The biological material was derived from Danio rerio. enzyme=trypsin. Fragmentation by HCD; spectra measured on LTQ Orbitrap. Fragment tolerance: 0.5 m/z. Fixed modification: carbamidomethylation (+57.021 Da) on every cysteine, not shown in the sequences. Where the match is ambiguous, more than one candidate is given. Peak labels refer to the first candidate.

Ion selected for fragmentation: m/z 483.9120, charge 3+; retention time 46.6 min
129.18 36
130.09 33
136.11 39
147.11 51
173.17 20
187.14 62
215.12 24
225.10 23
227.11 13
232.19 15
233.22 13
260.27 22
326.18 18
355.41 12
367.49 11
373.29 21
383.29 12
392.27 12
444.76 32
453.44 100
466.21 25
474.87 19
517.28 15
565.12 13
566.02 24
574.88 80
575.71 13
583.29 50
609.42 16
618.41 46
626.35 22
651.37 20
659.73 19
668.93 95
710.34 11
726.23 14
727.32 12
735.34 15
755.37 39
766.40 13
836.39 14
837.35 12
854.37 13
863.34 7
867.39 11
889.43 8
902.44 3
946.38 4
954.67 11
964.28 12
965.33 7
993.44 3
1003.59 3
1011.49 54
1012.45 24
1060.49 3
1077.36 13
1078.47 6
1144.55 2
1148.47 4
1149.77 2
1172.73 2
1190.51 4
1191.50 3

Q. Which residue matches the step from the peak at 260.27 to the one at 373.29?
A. The spacing of 113.02 matches leucine or isoleucine (L/I), whose residue mass is 113.08.

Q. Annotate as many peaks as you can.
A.
y1 +K 147.11
y2 +L 260.27
y3 +L 373.29
y5 +YD 651.37
y5(2+) 326.18
y7 +SE 867.39
y9 +GS 1011.49
y10 +H 1148.47
y10(2+) 574.88
y11(2+) +S 618.41
y12(2+) +T 668.93
b2 +IT 215.12
b6 583.29
b10 1077.36
b11 +L 1190.51
y1-H2O 129.18
y9-H2O 993.44
y10-H2O(2+) 566.02
y11-H2O(2+) 609.42
a2 187.14
Imm-Y 136.11
y9 13C 1012.45
b10 13C 1078.47
b11 13C 1191.50

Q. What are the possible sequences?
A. ITSHGSSEYDLLK (prob. 99%)